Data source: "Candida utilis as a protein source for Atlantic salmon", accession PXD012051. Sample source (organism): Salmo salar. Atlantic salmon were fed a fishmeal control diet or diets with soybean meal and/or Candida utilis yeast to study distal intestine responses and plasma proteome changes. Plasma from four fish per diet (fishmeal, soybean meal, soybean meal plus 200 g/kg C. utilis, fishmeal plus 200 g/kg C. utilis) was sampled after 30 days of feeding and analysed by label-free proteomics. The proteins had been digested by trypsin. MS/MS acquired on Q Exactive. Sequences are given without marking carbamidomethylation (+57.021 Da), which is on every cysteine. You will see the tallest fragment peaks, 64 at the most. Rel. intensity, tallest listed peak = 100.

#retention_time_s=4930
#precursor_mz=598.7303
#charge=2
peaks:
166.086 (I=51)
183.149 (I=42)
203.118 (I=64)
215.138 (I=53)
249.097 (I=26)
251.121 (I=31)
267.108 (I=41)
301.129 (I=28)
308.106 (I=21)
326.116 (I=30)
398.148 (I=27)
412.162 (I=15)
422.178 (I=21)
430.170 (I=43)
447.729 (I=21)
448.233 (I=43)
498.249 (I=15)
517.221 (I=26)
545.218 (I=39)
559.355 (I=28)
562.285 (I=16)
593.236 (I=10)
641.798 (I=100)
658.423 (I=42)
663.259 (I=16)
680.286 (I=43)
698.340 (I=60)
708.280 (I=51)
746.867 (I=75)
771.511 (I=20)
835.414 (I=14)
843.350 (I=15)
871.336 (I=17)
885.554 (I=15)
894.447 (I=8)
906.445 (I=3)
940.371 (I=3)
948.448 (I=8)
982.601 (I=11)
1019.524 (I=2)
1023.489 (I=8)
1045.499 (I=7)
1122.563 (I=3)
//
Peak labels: [(166.09, "y1"), (326.12, "y2"), (545.22, "b4"), (708.28, "b5"), (871.34, "b6"), (308.11, "y2-H2O"), (251.12, "a2"), (517.22, "a4"), (680.29, "a5"), (843.35, "a6")]
Best match: FMEHYYCF
Assignment confidence: probable, 95%
Modified residues: only the fixed ones | Intensity explained: 27% | Bonds covered: 4 of 7 | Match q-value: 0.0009